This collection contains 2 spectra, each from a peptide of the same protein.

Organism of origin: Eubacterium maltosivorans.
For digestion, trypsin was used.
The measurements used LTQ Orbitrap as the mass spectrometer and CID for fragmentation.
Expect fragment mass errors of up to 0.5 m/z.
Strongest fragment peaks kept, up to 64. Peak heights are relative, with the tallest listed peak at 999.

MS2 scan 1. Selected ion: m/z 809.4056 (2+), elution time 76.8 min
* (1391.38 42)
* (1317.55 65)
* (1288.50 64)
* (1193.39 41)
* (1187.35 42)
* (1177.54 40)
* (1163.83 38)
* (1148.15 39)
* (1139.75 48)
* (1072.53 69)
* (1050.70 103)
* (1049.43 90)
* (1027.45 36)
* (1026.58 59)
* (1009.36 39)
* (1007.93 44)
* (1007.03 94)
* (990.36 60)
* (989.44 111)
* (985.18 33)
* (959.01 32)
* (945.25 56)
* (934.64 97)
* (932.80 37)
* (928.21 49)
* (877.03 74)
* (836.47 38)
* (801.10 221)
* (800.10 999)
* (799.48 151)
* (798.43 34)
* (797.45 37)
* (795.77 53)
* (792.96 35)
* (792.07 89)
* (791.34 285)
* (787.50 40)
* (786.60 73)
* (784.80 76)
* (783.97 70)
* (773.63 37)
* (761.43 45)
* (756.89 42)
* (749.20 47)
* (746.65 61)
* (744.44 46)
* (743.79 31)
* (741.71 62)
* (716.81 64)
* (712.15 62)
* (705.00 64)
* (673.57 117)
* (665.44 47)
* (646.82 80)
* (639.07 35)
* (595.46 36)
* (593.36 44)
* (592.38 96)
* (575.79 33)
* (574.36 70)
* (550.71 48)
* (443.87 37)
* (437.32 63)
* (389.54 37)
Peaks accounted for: y5 574.36 | y6 +V 673.57 | y7 +I 786.60 | y10 +SQA 1072.53 | b8 761.43 | b11-H2O 1026.58 | prec-H2O 2+ 800.10 | y7 isotope 787.50
Best candidate: NAGSTDSQAIVDALQK
Match confidence: 0.99

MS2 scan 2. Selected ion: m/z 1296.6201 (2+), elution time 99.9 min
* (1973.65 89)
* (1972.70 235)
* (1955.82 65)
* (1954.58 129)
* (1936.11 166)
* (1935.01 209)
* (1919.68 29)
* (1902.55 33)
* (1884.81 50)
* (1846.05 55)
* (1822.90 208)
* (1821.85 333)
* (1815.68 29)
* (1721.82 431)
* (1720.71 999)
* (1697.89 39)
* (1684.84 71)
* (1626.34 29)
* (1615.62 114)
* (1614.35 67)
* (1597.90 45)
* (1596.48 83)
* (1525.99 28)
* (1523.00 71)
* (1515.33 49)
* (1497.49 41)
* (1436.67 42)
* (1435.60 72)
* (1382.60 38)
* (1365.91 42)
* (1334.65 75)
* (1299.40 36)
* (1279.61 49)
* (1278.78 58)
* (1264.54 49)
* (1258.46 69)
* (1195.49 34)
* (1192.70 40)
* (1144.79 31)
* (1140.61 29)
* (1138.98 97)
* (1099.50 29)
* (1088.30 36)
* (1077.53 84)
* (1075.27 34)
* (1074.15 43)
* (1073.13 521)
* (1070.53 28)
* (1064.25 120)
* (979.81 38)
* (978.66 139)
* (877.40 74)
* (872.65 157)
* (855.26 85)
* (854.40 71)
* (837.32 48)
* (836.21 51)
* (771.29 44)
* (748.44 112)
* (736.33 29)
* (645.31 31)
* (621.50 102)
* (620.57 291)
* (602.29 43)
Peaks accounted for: y5 620.57 | y7 +GA 748.44 | y8 +E 877.40 | y9 +T 978.66 | y10 +V 1077.53 | y11 +D 1192.70 | y13 +AA 1334.65 | y14 +T 1435.60 | y17 +PTS 1720.71 | y18 +T 1821.85 | y19 +L 1935.01 | y21 2+ +PI 1073.13 | y22 2+ +M 1138.98 | b7 771.29 | b8 +T 872.65 | b10 +PT 1070.53 | b12 +ST 1258.46 | b20 1972.70 | y5-H2O 602.29 | y21-H2O 2+ 1064.25 | b8-H2O 854.40 | b8-NH3 855.26 | b11-NH3 1140.61 | b14-H2O 1382.60 | b16-NH3 1597.90 | b17-H2O 1697.89 | b19-NH3 1884.81 | y5 isotope 621.50 | y9 isotope 979.81 | y14 isotope 1436.67 | y17 isotope 1721.82 | y18 isotope 1822.90 | y19 isotope 1936.11 | b20 isotope 1973.65
Best candidate: SDNMPILTPTSTAADVTEGAPNSFR
Match confidence: 0.99

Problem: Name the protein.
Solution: Amino acid-binding protein (CPZ25_019040, A0A4P9CEZ6).

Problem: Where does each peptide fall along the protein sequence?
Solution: SDNMPILTPTSTAADVTEGAPNSFR (125-149), NAGSTDSQAIVDALQK (330-345).

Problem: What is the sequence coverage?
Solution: The sequence coverage is 41 of 388 residues, equal to 11%.